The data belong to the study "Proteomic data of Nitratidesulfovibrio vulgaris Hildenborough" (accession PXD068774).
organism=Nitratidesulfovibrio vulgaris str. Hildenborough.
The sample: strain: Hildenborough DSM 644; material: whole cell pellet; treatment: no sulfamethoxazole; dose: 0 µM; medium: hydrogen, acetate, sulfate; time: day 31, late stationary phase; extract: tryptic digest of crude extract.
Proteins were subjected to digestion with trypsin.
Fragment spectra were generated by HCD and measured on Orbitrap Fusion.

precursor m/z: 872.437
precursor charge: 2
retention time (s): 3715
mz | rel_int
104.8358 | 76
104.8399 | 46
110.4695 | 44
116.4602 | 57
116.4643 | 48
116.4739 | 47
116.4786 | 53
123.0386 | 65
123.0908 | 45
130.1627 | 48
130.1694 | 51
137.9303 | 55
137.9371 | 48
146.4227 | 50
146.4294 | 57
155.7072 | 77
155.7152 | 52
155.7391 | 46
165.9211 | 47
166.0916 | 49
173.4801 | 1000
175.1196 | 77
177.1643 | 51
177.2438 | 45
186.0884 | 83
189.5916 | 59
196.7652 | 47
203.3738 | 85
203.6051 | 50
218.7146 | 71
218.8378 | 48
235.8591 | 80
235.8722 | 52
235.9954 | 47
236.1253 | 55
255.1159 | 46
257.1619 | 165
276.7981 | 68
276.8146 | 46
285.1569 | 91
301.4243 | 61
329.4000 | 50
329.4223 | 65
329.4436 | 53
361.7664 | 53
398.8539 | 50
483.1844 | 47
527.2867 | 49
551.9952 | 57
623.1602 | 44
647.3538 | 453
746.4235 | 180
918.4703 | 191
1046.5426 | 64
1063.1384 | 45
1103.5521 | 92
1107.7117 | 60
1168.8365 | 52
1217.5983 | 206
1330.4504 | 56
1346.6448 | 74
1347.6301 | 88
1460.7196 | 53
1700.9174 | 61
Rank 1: GGAVLENGQGDVPVFER
ID confidence: almost certain
Formula: C75H118N22O26
Monoisotopic mass: 1742.8588 Da
Matched intensity: 31%
From protein: Outer membrane protein assembly factor BamA (bamA, Q729H8)
Taxon: Nitratidesulfovibrio vulgaris
Observed mass: 1742.859 Da
Annotation: y5 at 647.3538, y11 at 1217.5983, y8 at 918.4703, y6 at 746.4235, a4 at 257.1619, y10 at 1103.5521, b4 at 285.1569, b3 at 186.0884, y1 at 175.1196, y12 at 1346.6448, y9 at 1046.5426, b6 at 527.2867